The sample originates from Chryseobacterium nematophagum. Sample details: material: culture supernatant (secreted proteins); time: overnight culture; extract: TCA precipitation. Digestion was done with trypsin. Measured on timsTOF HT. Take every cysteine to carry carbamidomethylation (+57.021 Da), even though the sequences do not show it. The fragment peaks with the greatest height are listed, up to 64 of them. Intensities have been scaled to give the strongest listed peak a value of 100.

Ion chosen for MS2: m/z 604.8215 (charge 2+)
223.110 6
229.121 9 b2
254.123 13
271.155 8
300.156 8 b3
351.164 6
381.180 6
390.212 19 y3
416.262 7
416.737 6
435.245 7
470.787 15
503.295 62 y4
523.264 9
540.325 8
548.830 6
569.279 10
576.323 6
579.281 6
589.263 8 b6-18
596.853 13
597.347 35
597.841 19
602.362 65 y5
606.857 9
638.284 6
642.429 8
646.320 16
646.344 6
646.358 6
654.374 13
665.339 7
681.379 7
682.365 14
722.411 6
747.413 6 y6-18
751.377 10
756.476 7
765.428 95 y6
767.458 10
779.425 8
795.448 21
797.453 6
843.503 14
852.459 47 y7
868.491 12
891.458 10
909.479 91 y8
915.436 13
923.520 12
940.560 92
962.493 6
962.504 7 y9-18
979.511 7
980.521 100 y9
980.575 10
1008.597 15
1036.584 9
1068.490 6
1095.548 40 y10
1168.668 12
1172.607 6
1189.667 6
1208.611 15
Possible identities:
1. LDAGSYVLNTR, very high
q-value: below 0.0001 | Protein match: Elongation factor G (fusA, A0A3M7LG00) | Observed mass: 1207.628 Da